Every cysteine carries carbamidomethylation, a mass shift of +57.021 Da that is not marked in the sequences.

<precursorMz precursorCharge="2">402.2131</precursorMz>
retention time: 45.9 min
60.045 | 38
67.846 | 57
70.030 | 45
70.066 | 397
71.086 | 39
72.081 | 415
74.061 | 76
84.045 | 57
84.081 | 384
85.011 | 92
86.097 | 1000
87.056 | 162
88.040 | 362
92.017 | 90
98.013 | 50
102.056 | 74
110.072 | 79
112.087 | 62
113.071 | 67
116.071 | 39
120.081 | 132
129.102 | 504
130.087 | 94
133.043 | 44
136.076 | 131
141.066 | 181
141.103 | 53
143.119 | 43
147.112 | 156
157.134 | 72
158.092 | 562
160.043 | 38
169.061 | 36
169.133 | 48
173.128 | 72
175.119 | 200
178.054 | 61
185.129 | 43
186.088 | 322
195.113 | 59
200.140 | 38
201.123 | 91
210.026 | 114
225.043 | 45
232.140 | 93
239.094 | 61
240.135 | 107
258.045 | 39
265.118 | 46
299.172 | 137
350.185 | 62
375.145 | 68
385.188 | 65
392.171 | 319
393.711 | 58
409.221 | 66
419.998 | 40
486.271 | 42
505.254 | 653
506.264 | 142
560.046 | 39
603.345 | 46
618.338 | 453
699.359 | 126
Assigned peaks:
175.12: y1
232.14: y2
392.17: y3
505.25: y4
618.34: y5
186.09: b2
299.17: b3
375.15: y3-NH3
169.06: b2-NH3
87.06: a1
158.09: a2
157.13: int(AL-CO)
185.13: int(AL)
86.10: Imm-L/I
112.09: Imm-R-NH3
133.04: Imm-C(cam)
Peptide: NALLCGR
Probability correct: 98%
PTMs: only the fixed ones | Elemental formula: C32H58N12O10S | Precursor mass error: -0.4 ppm | Bonds covered: 5 of 6 | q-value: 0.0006

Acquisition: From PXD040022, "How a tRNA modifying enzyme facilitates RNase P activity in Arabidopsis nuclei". Organism(s): Nicotiana benthamiana. The sample: material: leaves; extract: immunoprecipitation. enzyme=trypsin. Acquired on Q Exactive.